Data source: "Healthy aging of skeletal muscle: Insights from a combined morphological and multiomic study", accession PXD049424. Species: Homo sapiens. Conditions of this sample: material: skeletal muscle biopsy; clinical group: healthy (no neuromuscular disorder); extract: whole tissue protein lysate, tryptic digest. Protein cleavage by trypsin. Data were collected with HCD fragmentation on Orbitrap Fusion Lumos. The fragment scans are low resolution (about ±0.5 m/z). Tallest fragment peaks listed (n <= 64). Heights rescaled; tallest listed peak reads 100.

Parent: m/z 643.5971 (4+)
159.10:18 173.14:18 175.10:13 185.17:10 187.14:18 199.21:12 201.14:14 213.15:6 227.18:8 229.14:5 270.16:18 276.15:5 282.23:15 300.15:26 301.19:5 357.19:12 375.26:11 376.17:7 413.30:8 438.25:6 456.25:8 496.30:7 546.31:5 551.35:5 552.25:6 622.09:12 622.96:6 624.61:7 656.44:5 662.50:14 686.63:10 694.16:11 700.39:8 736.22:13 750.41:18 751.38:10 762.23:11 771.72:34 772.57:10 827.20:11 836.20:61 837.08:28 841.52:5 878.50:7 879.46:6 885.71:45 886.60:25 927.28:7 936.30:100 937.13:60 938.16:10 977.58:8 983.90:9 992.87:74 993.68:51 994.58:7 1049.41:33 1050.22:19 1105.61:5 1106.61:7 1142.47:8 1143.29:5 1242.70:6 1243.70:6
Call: SSISVILTVEAVEHQ(+0.98)VKPMFVEK (0.85)
Modifications: deamidation on Q15 | Monoisotopic mass: 2570.3666 Da | Mass error: -2.8 ppm | Share of listed intensity explained: 50% | Bond coverage: 16 of 22 | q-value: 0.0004
Identified fragments: y2 at 276.15, y6 at 750.41, y7 at 878.50, y8 at 977.58, y9 at 1106.61, y10 at 1243.70, y12++ at 736.22, y13++ at 771.72, y14++ at 836.20, y15++ at 885.71, y16++ at 936.30, y17++ at 992.87, y17+++ at 662.50, y18++ at 1049.41, y20+++ at 762.23, y22++ at 1242.70, b2 at 175.10, b7 at 700.39, b3-H2O at 270.16, b5-H2O at 456.25, b4-H2O or y3-H2O at 357.19, y3 or b4 at 375.26, y6 isotope at 751.38